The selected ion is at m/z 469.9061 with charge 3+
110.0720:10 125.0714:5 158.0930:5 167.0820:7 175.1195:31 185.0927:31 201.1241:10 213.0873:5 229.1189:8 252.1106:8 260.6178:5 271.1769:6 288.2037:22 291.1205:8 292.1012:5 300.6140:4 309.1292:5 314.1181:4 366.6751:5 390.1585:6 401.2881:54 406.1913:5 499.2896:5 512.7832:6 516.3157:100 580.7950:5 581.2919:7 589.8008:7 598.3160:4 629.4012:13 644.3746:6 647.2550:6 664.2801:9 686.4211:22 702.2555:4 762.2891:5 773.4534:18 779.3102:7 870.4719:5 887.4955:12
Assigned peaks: 175.1195 is y1 | 288.2037 is y2 | 401.2881 is y3 | 516.3157 is y4 | 629.4012 is y5 | 686.4211 is y6 | 773.4534 is y7 | 887.4955 is y8 | 512.7832 is y9²⁺ | 598.3160 is y11²⁺ | 213.0873 is b2 | 779.3102 is b8 | 390.1585 is b8²⁺ | 158.0930 is y1-NH3 | 271.1769 is y2-NH3 | 499.2896 is y4-NH3 | 870.4719 is y8-NH3 | 589.8008 is y11-NH3²⁺ | 309.1292 is b6-H2O²⁺ | 762.2891 is b8-NH3 | 185.0927 is a2 | 201.1241 is internal ID-CO | 229.1189 is internal ID | 252.1106 is internal NH | 110.0720 is imm(H)
Proposed sequence: DPGNHNSGIDLLR - secure, 99%
Intensity explained: 83%
Cleavages seen: 10 of 12
Organism: Homo sapiens
Measured neutral mass: 1406.696 Da
Stretches of unproven order: D1-P2, G3-N4

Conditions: The origin of the sample is Homo sapiens. Fragmented by HCD.